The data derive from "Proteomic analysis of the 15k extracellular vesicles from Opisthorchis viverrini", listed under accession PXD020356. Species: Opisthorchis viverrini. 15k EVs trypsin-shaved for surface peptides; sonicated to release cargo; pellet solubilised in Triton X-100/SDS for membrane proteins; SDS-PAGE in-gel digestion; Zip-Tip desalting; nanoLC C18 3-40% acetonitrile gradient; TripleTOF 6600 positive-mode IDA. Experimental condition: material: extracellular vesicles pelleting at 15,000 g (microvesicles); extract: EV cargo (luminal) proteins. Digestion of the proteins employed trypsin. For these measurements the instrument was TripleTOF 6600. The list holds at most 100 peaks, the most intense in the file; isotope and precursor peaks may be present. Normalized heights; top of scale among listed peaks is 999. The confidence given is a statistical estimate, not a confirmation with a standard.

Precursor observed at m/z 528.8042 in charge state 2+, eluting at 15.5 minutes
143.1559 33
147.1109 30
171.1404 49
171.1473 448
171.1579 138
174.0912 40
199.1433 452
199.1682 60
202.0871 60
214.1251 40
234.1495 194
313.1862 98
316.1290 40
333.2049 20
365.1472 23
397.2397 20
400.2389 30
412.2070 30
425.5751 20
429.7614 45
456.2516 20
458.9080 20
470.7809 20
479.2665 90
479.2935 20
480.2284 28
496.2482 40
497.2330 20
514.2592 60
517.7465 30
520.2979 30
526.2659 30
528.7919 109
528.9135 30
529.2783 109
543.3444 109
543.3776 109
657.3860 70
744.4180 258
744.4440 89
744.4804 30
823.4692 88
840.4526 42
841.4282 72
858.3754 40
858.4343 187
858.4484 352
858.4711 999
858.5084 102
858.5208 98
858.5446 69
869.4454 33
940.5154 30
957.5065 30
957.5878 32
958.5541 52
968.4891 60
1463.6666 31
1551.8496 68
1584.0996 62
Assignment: VVNSNPIVSK, 0.99
Modifications: none
Error: -3.5 ppm
Bond coverage: 8 of 9
Neutral mass: 1055.594 Da
Ions assigned:
y1 147.1109
a2 171.1473
b2 199.1433
y2 234.1495
b3 313.1862
y3 333.2049
internal-PIVS 397.2397
y9++ 479.2665
b5-H2O 496.2482
b5-NH3 497.2330
b5 514.2592
precursor-NH3++ 520.2979
y5 543.3444
y6 657.3860
y7 744.4180
b8 823.4692
y8-H2O 840.4526
y8-NH3 841.4282
y8 858.4711
y9-NH3 940.5154